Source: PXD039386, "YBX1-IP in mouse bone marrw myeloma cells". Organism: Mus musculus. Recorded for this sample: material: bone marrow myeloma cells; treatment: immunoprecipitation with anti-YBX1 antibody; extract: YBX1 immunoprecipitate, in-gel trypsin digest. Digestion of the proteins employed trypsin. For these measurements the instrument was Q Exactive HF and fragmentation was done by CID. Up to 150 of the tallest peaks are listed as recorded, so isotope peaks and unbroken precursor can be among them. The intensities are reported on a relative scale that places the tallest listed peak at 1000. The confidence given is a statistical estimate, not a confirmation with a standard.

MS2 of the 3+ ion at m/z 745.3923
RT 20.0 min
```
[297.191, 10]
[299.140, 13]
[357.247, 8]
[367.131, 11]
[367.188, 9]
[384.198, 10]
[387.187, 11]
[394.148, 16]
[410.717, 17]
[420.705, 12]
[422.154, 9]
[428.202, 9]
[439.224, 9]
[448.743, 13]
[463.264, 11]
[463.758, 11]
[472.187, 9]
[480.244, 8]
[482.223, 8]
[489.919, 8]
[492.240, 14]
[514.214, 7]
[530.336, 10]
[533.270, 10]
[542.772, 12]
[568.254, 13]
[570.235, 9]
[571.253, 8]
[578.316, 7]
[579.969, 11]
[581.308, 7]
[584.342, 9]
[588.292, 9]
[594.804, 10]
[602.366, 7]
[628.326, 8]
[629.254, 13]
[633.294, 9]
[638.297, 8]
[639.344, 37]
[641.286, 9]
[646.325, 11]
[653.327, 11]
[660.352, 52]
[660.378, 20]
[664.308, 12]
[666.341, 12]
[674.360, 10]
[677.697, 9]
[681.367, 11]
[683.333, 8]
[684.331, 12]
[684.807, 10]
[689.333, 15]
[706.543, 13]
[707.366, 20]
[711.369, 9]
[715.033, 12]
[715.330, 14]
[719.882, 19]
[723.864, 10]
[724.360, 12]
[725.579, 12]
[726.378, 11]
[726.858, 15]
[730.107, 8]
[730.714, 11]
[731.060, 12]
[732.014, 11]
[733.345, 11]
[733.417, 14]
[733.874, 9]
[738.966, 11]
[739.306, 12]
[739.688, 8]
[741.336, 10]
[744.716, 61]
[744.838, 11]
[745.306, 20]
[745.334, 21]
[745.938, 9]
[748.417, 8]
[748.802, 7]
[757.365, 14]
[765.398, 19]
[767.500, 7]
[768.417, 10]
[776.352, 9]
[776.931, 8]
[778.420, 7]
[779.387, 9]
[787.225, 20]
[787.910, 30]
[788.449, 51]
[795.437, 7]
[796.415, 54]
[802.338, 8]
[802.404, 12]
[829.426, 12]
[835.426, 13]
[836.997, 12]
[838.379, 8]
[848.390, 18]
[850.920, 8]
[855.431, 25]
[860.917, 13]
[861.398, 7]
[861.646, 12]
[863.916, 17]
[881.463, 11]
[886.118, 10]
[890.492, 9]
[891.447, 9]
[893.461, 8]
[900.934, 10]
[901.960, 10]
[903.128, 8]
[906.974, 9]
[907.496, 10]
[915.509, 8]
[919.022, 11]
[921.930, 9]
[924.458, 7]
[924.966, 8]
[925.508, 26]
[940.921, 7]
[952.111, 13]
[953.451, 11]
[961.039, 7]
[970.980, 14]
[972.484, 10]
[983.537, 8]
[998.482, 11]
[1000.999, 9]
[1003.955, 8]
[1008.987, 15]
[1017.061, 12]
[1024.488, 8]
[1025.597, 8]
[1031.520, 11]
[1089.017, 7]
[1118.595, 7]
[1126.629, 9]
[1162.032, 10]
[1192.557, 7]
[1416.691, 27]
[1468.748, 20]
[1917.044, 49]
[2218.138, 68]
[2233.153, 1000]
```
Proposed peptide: FNH(cam)NLLPSETVHKPELSSK, probability 25% / (cam)-FNHNLLPSETVHKPELSSK, probability 10%
Positional isomers that this scan does not fully resolve.
Interpreted peaks, taking the likeliest candidate: a3 at 428.20, y8^2+ at 463.26, b4 at 570.24, b11-H2O^2+ at 646.33, y6 at 660.35, b5 at 683.33, y13-NH3^2+ at 711.37, y13^2+ at 719.88, b12^2+ at 723.86, b12^2+ isotope at 724.36, a6 at 768.42, b6-NH3 at 779.39, b13^2+ at 787.91, y7 at 788.45, b6 at 796.42, y16-NH3^2+ at 881.46, b7 at 893.46, y8-H2O at 907.50, y8 at 925.51, b17^2+ at 1001.00, b10-H2O at 1192.56